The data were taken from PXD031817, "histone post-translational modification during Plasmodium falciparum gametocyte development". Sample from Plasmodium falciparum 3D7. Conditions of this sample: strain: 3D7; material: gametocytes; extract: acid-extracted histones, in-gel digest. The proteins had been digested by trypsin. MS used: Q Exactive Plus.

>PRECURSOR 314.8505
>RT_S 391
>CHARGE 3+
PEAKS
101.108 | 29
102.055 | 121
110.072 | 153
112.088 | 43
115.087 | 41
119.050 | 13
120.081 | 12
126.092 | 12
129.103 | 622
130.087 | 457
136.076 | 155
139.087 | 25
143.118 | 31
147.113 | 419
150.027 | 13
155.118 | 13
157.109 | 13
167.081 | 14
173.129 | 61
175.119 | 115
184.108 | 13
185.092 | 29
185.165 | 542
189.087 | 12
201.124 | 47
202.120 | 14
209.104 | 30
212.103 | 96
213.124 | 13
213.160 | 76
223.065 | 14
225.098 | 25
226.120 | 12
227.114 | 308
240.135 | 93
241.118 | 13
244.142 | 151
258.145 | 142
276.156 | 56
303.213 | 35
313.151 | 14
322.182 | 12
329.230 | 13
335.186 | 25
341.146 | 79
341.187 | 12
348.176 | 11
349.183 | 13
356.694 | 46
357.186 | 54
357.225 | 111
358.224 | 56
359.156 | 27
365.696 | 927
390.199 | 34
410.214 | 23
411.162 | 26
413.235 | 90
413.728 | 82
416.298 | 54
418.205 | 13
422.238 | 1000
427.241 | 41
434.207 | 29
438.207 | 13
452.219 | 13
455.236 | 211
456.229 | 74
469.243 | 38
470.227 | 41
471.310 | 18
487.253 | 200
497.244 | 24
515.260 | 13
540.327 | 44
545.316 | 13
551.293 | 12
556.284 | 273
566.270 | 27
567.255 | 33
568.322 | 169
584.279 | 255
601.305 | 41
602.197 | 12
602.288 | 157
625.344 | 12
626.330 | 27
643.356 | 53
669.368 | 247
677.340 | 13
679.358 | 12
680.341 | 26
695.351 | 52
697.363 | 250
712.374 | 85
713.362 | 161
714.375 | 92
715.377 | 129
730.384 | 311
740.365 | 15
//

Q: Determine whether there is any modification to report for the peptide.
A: None.

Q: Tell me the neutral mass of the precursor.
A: That works out to 941.530 Da: (m/z − 1.00728) × 3.

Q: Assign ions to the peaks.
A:
422.238,y7++
365.696,y6++
129.103,y1-H2O
185.165,a2
130.087,y1-NH3
147.113,y1
730.384,y6
455.236,internal-SRPN
487.253,y4
713.362,y6-NH3
244.142,internal-SR
258.145,y2-H2O
102.055,Imm-E
357.225,internal-LSR
212.103,internal-PN
413.235,y7-H2O++
712.374,y6-H2O
413.728,y7-NH3++
341.146,internal-PNE
213.160,b2
173.129,internal-LS-CO
276.156,y2
357.186,y6-NH3++
643.356,y5
201.124,internal-LS
356.694,y6-H2O++
112.088,Imm-R-NH3
470.227,y4-NH3
469.243,y4-H2O
390.199,y3
101.108,Imm-K
626.330,y5-NH3
497.244,internal-RPNE
184.108,internal-PN-CO
625.344,y5-H2O
322.182,y5++

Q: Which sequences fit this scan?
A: VLSRPNEK (confident)